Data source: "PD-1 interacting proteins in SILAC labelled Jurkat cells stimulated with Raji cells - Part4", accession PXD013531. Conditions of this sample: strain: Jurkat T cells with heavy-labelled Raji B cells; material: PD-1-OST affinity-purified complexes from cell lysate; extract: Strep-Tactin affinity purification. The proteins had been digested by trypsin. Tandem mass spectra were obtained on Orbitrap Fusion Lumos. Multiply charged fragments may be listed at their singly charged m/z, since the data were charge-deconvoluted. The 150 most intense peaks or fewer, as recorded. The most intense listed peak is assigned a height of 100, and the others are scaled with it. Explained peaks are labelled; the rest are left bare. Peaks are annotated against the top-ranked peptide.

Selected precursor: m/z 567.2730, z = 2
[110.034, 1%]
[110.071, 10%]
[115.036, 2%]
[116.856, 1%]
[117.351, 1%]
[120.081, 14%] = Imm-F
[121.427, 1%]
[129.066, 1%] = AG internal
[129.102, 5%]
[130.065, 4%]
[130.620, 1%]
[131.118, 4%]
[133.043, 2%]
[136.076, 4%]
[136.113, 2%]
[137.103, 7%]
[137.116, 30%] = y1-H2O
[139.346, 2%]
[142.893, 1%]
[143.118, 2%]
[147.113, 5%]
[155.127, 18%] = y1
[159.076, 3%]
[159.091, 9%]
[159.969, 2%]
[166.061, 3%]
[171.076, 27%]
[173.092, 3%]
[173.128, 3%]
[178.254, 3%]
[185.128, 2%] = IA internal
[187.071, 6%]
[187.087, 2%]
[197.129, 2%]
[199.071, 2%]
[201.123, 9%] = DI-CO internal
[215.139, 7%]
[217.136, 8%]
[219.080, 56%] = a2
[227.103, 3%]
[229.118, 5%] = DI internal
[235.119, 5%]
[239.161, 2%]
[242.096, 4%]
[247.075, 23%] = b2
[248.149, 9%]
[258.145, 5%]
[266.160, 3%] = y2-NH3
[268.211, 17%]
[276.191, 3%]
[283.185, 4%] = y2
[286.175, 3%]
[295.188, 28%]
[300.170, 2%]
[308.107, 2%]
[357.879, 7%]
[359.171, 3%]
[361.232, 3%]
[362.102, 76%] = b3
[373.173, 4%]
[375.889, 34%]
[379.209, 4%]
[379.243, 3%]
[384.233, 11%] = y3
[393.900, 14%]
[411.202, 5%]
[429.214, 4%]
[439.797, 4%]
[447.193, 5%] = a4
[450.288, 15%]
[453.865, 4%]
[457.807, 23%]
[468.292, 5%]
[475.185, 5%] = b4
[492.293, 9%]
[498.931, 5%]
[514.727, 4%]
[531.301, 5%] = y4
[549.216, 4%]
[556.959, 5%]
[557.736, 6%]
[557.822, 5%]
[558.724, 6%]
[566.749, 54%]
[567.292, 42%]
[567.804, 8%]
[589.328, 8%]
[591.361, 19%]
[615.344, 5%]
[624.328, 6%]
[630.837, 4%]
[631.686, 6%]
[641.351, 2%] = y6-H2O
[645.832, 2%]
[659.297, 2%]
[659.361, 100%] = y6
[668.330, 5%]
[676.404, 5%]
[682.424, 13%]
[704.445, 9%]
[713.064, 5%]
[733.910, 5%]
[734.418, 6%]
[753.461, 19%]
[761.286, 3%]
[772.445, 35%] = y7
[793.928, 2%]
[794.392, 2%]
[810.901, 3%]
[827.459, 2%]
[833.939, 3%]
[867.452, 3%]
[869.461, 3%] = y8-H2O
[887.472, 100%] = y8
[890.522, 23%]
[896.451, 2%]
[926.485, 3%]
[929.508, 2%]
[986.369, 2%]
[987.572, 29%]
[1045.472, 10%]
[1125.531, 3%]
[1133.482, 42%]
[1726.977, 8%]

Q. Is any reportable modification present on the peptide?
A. Yes, the peptide has a heavy SILAC label on K10.

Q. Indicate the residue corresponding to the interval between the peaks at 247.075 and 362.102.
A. Gap of 115.027 observed, consistent with residue mass 115.027 for aspartate (D).

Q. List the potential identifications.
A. DMDIAGFTQK(+8) (almost certain, 99%)

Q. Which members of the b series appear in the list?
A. b2, b3 and b4.

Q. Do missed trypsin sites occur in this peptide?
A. None.

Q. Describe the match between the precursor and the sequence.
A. The mass error is 0.0 ppm, as the calculated m/z is 567.2730.

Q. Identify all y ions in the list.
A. y1, y2, y3, y4, y6, y7 and y8.